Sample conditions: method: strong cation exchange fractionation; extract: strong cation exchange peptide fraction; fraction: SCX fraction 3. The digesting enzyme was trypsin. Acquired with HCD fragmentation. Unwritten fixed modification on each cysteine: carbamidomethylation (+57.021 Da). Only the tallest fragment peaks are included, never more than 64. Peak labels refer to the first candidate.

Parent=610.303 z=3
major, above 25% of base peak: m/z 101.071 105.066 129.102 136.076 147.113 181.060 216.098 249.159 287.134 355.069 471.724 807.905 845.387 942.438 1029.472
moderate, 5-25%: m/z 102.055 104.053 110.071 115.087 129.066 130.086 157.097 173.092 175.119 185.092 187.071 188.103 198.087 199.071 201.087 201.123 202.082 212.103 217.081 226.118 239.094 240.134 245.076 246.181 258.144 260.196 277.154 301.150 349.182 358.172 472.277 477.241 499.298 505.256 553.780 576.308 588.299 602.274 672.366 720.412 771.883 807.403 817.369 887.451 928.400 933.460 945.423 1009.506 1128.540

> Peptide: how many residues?
It contains 17 residues.

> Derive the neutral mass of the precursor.
1827.887 Da. Working: subtract the proton mass 1.00728 from the m/z, then multiply by 3.

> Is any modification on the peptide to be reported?
Nope.

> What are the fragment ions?
y1 +K at 147.113, y2 +V at 246.181, y7 at 845.387, y8 +P at 942.438, y8(2+) at 471.724, y9 +S at 1029.472, y10 +V at 1128.540, y14(2+) at 771.883, y15(2+) +A at 807.403, b2 +SQ at 216.098, b3 +A at 287.134, b4 +A at 358.172, b9 at 887.451, y1-H2O at 129.102, y1-NH3 at 130.086, b2-H2O at 198.087, b2-NH3 at 199.071, a2 at 188.103, Imm-Q at 101.071, Imm-E at 102.055, y15(2+) iso1 at 807.905

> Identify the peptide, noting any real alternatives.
{"SQAASQKVSPPEDEEVK": 0.99}

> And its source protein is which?
SURP and G-patch domain-containing protein 1 (SUGP1, Q8IWZ8), residues 248 to 264.

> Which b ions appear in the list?
b2, b3, b4 and b9.

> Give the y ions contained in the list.
y1, y2, y7, y8, y9, y10, y14 and y15.